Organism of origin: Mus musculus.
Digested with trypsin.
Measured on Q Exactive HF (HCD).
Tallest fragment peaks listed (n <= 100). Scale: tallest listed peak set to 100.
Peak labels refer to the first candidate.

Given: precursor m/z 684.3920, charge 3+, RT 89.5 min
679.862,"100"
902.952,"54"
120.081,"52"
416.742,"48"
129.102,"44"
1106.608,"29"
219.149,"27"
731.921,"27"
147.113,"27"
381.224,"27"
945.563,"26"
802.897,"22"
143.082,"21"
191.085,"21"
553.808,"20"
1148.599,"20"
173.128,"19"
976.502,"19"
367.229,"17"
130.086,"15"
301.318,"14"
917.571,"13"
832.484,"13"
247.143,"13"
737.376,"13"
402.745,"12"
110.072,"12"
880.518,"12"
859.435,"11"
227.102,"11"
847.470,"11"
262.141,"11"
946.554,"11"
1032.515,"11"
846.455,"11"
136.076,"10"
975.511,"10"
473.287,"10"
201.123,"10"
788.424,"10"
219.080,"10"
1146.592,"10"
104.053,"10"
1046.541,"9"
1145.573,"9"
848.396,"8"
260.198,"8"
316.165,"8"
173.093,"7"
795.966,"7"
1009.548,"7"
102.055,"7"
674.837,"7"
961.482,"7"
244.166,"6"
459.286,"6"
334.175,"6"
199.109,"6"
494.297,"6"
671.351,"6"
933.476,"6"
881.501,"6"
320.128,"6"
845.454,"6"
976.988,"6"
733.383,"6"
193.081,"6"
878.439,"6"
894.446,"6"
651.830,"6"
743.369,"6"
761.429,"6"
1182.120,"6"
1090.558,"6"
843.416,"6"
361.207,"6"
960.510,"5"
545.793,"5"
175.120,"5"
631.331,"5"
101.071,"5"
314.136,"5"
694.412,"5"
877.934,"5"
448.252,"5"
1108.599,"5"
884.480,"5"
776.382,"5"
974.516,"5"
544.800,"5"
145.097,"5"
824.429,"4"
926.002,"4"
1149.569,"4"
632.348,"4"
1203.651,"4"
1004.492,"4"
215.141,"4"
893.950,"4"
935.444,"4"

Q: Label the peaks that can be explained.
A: {"y1+ +K": 147.11, "y2+ +L": 260.20, "y4+ +FS": 494.30, "y6+ +SI": 694.41, "y8+ +SV": 880.52, "y9+ +E": 1009.55, "y10+ +P": 1106.61, "y10++": 553.81, "b2+ +SL": 201.12, "b7++": 381.22, "b8+ +A": 832.48, "b8++": 416.74, "b9+ +L": 945.56, "b9++": 473.29, "y1-H2O+": 129.10, "y1-NH3+": 130.09, "y10-H2O++": 544.80, "a2+": 173.13, "a9+": 917.57, "int PES": 314.14, "imm(E)": 102.06, "imm(H)": 110.07, "imm(F)": 120.08}

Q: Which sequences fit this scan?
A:
  SLGPRIHALPESVSIFSLK | secure

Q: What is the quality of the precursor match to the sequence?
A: Computed m/z 684.3931, giving -1.6 ppm error.